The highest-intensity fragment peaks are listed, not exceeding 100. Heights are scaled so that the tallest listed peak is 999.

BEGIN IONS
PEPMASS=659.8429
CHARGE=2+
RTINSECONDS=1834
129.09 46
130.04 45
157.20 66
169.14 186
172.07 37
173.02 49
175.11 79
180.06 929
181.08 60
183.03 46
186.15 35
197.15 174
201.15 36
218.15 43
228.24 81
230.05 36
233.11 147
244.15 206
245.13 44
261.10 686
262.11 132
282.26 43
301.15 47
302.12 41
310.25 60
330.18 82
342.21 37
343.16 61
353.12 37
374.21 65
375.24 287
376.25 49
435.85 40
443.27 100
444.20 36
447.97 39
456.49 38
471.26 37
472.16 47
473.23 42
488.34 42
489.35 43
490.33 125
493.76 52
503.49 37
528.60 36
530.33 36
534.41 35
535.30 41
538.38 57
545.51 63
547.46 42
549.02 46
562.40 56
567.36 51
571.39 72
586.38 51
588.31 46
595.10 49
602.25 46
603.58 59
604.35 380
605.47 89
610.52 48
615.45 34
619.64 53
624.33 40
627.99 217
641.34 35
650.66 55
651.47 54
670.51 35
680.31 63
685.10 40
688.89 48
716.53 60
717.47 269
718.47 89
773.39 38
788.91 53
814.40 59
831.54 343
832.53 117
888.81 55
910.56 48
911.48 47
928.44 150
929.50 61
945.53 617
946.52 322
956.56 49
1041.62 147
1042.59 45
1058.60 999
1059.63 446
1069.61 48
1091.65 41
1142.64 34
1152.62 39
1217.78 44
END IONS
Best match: LM(ox)INNLNDISR
Confidence: 99%
Not ruled out: nothing close
Molecular formula: C54H95N17O19S; Monoisotopic mass: 1317.6711 Da; Mass error: +0.1 ppm; Matched intensity: 55%; Backbone bonds with an ion: 8 of 10; Protein match: S-layer domain protein (Ccel_3397, B8I1Q0); Species: Ruminiclostridium cellulolyticum; Order taken from the database: L1-M2, I9-S10
Fragment ions: 157.20 [y1-H2O]; 175.11 [y1]; 233.11 [a2]; 244.15 [y2-H2O or b2-NH3]; 261.10 [b2]; 374.21 [b3]; 375.24 [y3]; 376.25 [y3 iso1]; 471.26 [b4-NH3]; 488.34 [b4]; 490.33 [y4]; 586.38 [y5-H2O]; 602.25 [b5]; 604.35 [y5]; 605.47 [y5 iso1]; 717.47 [y6]; 718.47 [y6 iso1]; 814.40 [y7-NH3]; 831.54 [y7]; 832.53 [y7 iso1]; 928.44 [y8-NH3]; 929.50 [y8-NH3 iso1]; 945.53 [y8]; 946.52 [y8 iso1]; 1041.62 [y9-NH3]; 1042.59 [y9-NH3 iso1]; 1058.60 [y9]; 1059.63 [y9 iso1]

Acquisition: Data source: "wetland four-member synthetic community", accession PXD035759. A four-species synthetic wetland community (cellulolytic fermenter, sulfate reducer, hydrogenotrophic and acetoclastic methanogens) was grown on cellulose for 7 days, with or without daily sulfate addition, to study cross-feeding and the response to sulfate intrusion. Sample conditions: organism: Ruminiclostridium cellulolyticum + Desulfovibrio vulgaris + Methanospirillum hungatei + Methanosaeta concilii; strain: H10 + Hildenborough + JF-1 + GP6; material: cells (quad-culture cell pellet); medium: modified VM medium with 10 g/L cellulose. Digestion: trypsin. Acquisition details: instrument LTQ Orbitrap Elite, fragmentation HCD. MS2 resolution: low (0.5 m/z tolerance).